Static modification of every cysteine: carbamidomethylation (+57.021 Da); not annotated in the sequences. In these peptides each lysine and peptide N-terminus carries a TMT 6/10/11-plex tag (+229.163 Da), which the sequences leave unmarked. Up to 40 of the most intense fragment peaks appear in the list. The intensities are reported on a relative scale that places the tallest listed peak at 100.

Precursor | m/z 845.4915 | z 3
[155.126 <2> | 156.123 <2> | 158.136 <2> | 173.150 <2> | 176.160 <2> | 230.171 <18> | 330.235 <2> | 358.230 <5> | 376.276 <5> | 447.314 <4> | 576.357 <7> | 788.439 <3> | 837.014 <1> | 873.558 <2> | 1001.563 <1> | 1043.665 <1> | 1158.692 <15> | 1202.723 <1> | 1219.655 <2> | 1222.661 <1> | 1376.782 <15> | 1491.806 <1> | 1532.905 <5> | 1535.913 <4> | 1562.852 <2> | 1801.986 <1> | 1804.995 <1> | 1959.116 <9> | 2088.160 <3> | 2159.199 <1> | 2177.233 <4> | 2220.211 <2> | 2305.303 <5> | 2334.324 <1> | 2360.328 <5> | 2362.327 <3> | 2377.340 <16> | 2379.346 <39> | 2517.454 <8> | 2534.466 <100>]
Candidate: QGTKVADSSKGPDEAK 99%
Modifications: only the fixed ones
Matched intensity: 65%
Bond coverage: 10 of 15
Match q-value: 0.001
Protein: Heterogeneous nuclear ribonucleoprotein Q (SYNCRIP, O60506)
Protein positions: 108-123
Organism: Homo sapiens
Order not fixed by the main ion series: G2-K4, K10-G11, P12-D13
Labelled peaks:
230.171: cleaved tag
330.235: a(1)
358.230: b(1)
376.276: y(1)
447.314: y(2)
576.357: y(3)
788.439: y(5)
873.558: b(4)
1043.665: b(6)
1158.692: b(7)
1202.723: y(7)
1376.782: y(9)
1491.806: y(10)
1562.852: y(11)
1959.116: b(13)
2088.160: b(14)
2159.199: b(15)
2177.233: y(15)
2534.466: precursor

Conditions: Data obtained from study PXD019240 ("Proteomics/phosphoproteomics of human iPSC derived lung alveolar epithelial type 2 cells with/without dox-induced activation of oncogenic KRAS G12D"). Species of origin: Homo sapiens. The sample: strain: iPSC line with NKX2-1 GFP and SFTPC tdTomato reporters; material: iPSC-derived alveolar epithelial type 2 cells; genotype: doxycycline-inducible KRAS G12D in AAVS1; extract: whole proteome; tmt mix: doxycycline vs vehicle. Enzymatic digestion was performed using trypsin. The data come from Q Exactive HF-X. Fragment peaks have been charge-reduced to 1+ wherever their charge could be determined.